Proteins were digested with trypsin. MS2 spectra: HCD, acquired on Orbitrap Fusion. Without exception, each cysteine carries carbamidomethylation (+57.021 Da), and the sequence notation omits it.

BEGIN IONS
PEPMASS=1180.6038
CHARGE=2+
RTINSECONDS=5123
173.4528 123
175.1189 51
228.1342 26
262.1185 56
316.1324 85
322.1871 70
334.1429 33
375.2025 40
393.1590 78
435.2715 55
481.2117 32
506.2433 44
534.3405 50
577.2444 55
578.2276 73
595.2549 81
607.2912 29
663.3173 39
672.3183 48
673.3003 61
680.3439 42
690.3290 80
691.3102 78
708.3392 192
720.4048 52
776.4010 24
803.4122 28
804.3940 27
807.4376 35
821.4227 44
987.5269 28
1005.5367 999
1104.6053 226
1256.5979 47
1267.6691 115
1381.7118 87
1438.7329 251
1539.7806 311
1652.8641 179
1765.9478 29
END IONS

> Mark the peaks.
y9+ (1005.54) | y14+ (1539.78) | y13+ (1438.73) | y10+ (1104.61) | b6+ (708.34) | y15+ (1652.86) | y11+ (1267.67) | y12+ (1381.71) | b3-H2O+ (316.13) | b5+ (595.25) | b6-H2O+ (690.33) | b6-NH3+ (691.31) | int MFN (393.16) | b5-NH3+ (578.23) | y2+ (322.19) | int FN (262.12) | y3+ (435.27) | b5-H2O+ (577.24) | y6+ (720.40) | y1+ (175.12) | y4+ (534.34) | b11+ (1256.60) | b7+ (821.42) | int MFNI (506.24) | a6+ (680.34) | int FNI (375.20) | y7+ (807.44) | b3+ (334.14) | b4+ (481.21) | y16+ (1765.95) | b7-H2O+ (803.41) | y9-H2O+ (987.53) | b7-NH3+ (804.39) | int NI (228.13)

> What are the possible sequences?
TTMFNIITGNYVPTSGEVIFR
How sure: 99%
Other candidates: none

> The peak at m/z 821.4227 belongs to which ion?
The peak at m/z 821.4227 comes from b7+, that is, the first 7 residues (TTMFNII), charge 1+.

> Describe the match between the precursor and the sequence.
With a calculated m/z of 1180.6014, the error comes to +2.0 ppm.

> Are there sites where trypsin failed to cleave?
No missed sites.